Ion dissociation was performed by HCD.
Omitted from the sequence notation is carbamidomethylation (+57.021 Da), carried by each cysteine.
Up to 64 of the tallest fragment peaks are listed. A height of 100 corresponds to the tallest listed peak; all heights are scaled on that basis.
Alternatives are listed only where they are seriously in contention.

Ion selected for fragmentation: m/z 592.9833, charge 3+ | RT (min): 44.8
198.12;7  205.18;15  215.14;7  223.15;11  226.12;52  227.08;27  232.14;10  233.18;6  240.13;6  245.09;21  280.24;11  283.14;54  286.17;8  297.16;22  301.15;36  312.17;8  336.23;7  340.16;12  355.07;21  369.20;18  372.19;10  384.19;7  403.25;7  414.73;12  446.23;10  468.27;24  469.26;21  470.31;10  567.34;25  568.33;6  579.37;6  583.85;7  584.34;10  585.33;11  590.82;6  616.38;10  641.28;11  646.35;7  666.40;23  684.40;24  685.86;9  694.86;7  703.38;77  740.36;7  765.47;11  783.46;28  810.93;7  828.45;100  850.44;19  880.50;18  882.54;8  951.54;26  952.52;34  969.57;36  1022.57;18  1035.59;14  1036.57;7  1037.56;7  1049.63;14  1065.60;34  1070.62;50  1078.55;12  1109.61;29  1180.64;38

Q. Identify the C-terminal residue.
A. R, arginine.

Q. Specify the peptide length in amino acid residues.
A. Residues: 18.

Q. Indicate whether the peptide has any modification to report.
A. Yes, it is modified: carbamylation on the N-terminus.

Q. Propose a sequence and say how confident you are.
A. (carb)-LSGAPQASAADVVVVHGR, 0.99

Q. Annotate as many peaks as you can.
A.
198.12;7[unknown]  205.18;15[unknown]  215.14;7[unknown]  223.15;11[unknown]  226.12;52[b2-H2O]  227.08;27[unknown]  232.14;10[y2]  233.18;6[unknown]  240.13;6[unknown]  245.09;21[unknown]  280.24;11[unknown]  283.14;54[b3-H2O]  286.17;8[unknown]  297.16;22[int APQ]  301.15;36[b3]  312.17;8[unknown]  336.23;7[unknown]  340.16;12[unknown]  355.07;21[unknown]  369.20;18[y3]  372.19;10[b4]  384.19;7[int PQAS]  403.25;7[unknown]  414.73;12[unknown]  446.23;10[unknown]  468.27;24[y4]  469.26;21[unknown]  470.31;10[unknown]  567.34;25[y5]  568.33;6[unknown]  579.37;6[unknown]  583.85;7[unknown]  584.34;10[unknown]  585.33;11[unknown]  590.82;6[y12^2]  616.38;10[unknown]  641.28;11[unknown]  646.35;7[y13-NH3^2]  666.40;23[y6]  684.40;24[unknown]  685.86;9[unknown]  694.86;7[y14-NH3^2]  703.38;77[y14^2]  740.36;7[unknown]  765.47;11[y7]  783.46;28[unknown]  810.93;7[y17^2]  828.45;100[unknown]  850.44;19[unknown]  880.50;18[y8]  882.54;8[unknown]  951.54;26[y9]  952.52;34[unknown]  969.57;36[unknown]  1022.57;18[y10]  1035.59;14[unknown]  1036.57;7[unknown]  1037.56;7[unknown]  1049.63;14[unknown]  1065.60;34[unknown]  1070.62;50[unknown]  1078.55;12[unknown]  1109.61;29[y11]  1180.64;38[y12]

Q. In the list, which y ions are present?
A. y2, y3, y4, y5, y6, y7, y8, y9, y10, y11, y12, y14 and y17.

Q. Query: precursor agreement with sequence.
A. Calc. m/z 592.9832, error +0.1 ppm.

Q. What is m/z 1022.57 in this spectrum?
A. The signal at m/z 1022.57 corresponds to y10, namely the last 10 residues (AADVVVVHGR), charge 1+.